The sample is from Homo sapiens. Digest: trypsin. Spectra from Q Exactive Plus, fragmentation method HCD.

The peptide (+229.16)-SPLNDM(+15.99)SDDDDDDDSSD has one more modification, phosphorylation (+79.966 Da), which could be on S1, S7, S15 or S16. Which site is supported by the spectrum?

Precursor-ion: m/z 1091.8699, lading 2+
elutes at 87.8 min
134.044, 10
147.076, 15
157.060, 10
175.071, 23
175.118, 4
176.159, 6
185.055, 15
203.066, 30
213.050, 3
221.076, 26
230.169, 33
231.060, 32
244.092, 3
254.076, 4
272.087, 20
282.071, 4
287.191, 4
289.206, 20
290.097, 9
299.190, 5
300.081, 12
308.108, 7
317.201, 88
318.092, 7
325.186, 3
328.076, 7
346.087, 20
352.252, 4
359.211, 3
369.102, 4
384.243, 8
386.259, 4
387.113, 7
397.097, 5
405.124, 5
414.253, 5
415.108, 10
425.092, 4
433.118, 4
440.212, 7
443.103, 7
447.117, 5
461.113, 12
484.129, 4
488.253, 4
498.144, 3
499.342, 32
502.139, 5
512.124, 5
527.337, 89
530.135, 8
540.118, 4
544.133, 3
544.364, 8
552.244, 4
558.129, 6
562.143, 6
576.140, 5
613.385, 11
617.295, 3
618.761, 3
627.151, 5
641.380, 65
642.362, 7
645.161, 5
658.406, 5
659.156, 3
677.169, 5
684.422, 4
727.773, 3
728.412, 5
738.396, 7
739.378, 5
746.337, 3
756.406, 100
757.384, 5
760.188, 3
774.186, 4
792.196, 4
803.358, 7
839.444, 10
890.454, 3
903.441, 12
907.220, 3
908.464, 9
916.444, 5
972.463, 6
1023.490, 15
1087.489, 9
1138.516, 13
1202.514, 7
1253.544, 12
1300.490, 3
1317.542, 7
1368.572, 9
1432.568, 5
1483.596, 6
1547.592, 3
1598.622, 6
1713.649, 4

Putting the modification on S7 matches b1 at 317.201, b3 at 527.337 and b5 at 756.406; putting it on S1 does not. The signal assigned to y3 at 308.108 and b9 at 1300.490 is compatible with S7 and not with S15. Ion(s) y2 at 221.076, y3 at 308.108 and b9 at 1300.490: match for S7, no match for S16. S7 is the modified position, so the peptide reads (+229.16)-SPLNDM(+15.99)S(+79.97)DDDDDDDSSD.

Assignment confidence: 99%
Explained peaks:
ion	m/z
y1	134.044
y2	221.076
y3	308.108
b1	317.201
b2	414.253
b3	527.337
b4	641.380
b5	756.406
b6	903.441
b9	1300.490
y2-H2O	203.066
y3-H2O	290.097
y4-H2O	405.124
b5-H2O	738.396
b5-NH3	739.378
b6-CH4SO	839.444
b7-H3PO4	972.463
b8-H3PO4	1087.489
b9-H3PO4	1202.514
b10-H3PO4	1317.542
b11-H3PO4	1432.568
b12-H3PO4	1547.592
a1	289.206
a2	386.259
a3	499.342
a4	613.385
a5	728.412
internal SS-CO	147.076
internal SS-H2O	157.060
internal SS	175.071
internal DD	231.060
internal DDS-H2O	300.081
internal DDS	318.092
internal PLN	325.186
internal DDD	346.087
internal DDDS	433.118
internal PLND	440.212
internal DDDD	461.113
cleaved tag	230.169